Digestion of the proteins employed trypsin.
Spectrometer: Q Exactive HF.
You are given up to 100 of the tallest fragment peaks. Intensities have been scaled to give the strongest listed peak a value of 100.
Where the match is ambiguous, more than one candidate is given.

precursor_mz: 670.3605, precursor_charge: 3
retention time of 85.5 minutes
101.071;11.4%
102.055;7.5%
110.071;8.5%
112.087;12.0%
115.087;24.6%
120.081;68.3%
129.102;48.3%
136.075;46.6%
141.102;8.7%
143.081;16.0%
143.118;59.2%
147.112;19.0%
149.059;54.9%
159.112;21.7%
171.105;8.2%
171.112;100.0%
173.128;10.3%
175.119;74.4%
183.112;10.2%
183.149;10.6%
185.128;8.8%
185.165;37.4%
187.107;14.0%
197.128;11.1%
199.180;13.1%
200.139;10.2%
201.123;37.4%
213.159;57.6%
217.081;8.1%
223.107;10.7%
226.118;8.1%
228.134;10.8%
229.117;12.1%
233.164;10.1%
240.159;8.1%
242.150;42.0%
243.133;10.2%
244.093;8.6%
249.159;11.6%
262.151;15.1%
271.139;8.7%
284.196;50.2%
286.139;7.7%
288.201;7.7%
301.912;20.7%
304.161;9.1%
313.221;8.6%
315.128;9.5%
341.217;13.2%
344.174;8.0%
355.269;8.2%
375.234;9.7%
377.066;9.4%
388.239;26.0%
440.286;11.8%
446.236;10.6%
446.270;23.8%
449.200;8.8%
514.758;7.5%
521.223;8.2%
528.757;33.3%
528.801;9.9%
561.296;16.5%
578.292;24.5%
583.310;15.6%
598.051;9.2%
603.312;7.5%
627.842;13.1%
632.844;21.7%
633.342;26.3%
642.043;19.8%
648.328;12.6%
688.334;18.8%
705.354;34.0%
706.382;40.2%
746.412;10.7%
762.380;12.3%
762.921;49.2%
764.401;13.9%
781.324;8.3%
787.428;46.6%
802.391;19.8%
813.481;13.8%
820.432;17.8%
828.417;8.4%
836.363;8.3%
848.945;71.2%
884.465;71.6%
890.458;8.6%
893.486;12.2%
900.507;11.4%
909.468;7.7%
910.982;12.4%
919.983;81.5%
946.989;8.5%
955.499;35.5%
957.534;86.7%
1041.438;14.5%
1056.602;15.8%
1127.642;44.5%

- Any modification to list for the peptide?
  Modifications to report: none.

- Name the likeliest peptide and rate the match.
  VAAAGDLFVAVVGHQADGRR, 99%

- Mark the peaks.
  y1 +R = 175.119 | y3 +GR = 388.239 | y11^2+ = 583.310 | y12^2+ +V = 632.844 | y13^2+ +F = 706.382 | y14^2+ +L = 762.921 | y15^2+ +D = 820.432 | y16^2+ +G = 848.945 | y17^2+ +A = 884.465 | y18^2+ +A = 919.983 | y19^2+ +A = 955.499 | b2 +VA = 171.112 | b3 +A = 242.150 | y4-H2O^2+ = 243.133 | y18-H2O^2+ = 910.982 | y19-NH3^2+ = 946.989 | b19-NH3^2+ = 909.468 | a2 = 143.118 | int(AGD) = 244.093 | int(AAAG) = 271.139 | int(GDL) = 286.139 | int(QAD) = 315.128 | imm(Q) = 101.071 | imm(H) = 110.071 | imm(R-NH3) = 112.087 | imm(F) = 120.081 | y12^2+ isotope = 633.342

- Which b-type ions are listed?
  b2 and b3.

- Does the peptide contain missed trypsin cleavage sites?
  The peptide has 1, after R19.

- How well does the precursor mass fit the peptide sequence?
  Taking 670.3607 as the calculated m/z, the error equals -0.3 ppm.